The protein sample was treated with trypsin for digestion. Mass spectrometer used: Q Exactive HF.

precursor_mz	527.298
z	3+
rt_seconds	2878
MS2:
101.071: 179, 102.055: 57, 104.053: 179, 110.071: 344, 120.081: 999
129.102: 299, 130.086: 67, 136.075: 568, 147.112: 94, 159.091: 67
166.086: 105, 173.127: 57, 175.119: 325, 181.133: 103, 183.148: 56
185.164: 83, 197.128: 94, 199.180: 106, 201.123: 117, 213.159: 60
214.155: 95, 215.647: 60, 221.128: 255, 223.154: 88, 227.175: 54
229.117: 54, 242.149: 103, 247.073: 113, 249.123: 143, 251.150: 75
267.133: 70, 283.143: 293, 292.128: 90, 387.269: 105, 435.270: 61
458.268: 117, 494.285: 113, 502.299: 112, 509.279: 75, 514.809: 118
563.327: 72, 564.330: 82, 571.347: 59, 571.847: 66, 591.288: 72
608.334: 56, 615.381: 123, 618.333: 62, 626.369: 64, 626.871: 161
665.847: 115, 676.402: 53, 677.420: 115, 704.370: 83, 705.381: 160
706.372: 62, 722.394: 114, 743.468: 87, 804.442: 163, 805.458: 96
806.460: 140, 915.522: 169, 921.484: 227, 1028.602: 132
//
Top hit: FYQLLGDKLN(deam)IVR [99%]
Modified residues: deamidation on N10 | Formula: C74H118N18O20 | Theoretical neutral mass: 1578.8770 Da | Share of listed intensity explained: 53% | Bond coverage: 9 of 12 | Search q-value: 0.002 | Observed mass: 1578.872 Da | Order not shown by the fragments: F1-Q3, I11-V12
Ions assigned: {"175.119": "y1", "387.269": "y3", "502.299": "y4", "615.381": "y5", "743.468": "y6", "915.522": "y8", "458.268": "y8(2+)", "1028.602": "y9", "514.809": "y9(2+)", "571.347": "y10(2+)", "722.394": "b6", "626.369": "y11-H2O(2+)", "626.871": "y11-NH3(2+)", "704.370": "b6-H2O", "283.143": "a2", "185.164": "IV-CO internal", "199.180": "LL-CO internal", "201.123": "LN(deam)-CO internal", "213.159": "IV internal", "214.155": "QL-CO internal", "227.175": "LL internal", "229.117": "LN(deam) internal", "242.149": "QL internal", "292.128": "YQ internal", "101.071": "immonium Q", "120.081": "immonium F", "136.075": "immonium Y", "571.847": "y10(2+) M+1"}